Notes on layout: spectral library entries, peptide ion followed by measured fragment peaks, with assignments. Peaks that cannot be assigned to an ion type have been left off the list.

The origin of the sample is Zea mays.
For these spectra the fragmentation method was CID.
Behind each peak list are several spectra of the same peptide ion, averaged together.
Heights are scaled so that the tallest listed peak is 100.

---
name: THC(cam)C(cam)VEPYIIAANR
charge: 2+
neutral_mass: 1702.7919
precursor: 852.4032
mzs: [239.11, 360.19, 399.14, 431.22, 544.31, 549.17, 559.17, 630.23, 658.23, 733.34, 787.27, 801.86, 843.38, 917.51, 1046.54, 1145.60, 1273.57, 1305.65, 1306.64, 1465.67]
intensities: [50, 15, 41, 20, 32, 10, 46, 13, 65, 20, 87, 42, 39, 100, 54, 11, 14, 24, 8, 42]
ion: ["b2", "y3", "b3", "y4", "y5", "internal-C(cam)C(cam)VE", "b4", "a5", "b5", "y12++", "b6", "y13++", "precursor-H2O++", "y8", "y9", "y10", "b10", "y11", "y11 M+1", "y12"]
Conf.: 99%

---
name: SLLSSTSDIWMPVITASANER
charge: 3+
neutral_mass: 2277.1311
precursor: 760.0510
mzs: [197.13, 213.16, 310.21, 489.23, 529.28, 576.27, 577.28, 594.80, 647.30, 648.30, 676.35, 748.35, 791.37, 861.43, 886.44, 904.45, 960.50, 1057.55, 1090.53]
intensities: [17, 13, 16, 12, 32, 60, 8, 19, 41, 24, 15, 98, 32, 85, 13, 40, 22, 100, 23]
ion: ["internal-PV", "internal-VI", "internal-PVI", "y4", "y10++", "y5", "y5 M+1", "y11++", "y6", "y6 M+1", "b7", "y7", "b8", "y8", "b9-H2O", "b9", "y9", "y10", "b10"]
Conf.: 99%